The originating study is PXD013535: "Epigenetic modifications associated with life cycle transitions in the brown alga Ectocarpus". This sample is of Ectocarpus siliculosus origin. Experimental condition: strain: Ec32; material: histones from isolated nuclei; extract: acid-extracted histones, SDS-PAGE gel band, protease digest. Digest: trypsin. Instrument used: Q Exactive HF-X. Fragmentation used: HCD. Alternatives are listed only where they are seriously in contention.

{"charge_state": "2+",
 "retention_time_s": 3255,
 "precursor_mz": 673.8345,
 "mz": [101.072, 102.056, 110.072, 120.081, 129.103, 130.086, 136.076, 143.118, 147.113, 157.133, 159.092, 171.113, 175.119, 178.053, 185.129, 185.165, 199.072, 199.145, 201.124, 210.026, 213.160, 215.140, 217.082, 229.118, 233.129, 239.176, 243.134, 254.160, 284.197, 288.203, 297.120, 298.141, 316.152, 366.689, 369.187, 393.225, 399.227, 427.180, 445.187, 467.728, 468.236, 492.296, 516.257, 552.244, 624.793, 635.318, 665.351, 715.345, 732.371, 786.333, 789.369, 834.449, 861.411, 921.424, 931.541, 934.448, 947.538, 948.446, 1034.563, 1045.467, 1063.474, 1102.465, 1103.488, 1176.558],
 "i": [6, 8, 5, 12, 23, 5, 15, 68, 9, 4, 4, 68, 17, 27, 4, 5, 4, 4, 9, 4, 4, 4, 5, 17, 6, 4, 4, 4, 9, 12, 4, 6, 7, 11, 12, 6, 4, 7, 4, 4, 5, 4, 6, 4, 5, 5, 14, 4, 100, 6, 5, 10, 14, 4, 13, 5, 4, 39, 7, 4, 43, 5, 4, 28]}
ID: AVLDSEPSMEIR [99%]
Molecular formula: C56H95N15O21S; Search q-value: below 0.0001; From protein: Heat shock protein 90 (HSP2, D7FJU9); Residues: 63-74; Taxon: Ectocarpus siliculosus; Measured neutral mass: 1345.654 Da; Order taken from the database: A1-V2, S8-E10
Marked peaks: 732.371 [y6]; 171.113 [b2]; 143.118 [a2]; 1063.474 [y9]; 948.446 [y8]; 1176.558 [y10]; 175.119 [y1]; 229.118 [internal-LD]; 861.411 [y7]; 288.203 [y2]; 366.689 [y6^2]; 284.197 [b3]; 201.124 [internal-LD-CO]; 102.056 [imm E]; 316.152 [internal-LDS]; 298.141 [internal-LDS-H2O]; 217.082 [internal-SE]; 635.318 [y5]; 185.165 [internal-VL-CO]; 243.134 [internal-EI]; 213.160 [internal-VL]; 199.072 [internal-SE-H2O]; 715.345 [y6-NH3]; 399.227 [b4]; 1045.467 [y9-H2O]; 215.140 [internal-EI-CO]
Likely co-fragmented peptide: QGQSLNEVVFAR/2 at m/z 674.35, with 393.225 [y3]; 492.296 [y4]; 834.449 [y7]; 1034.563 [y9]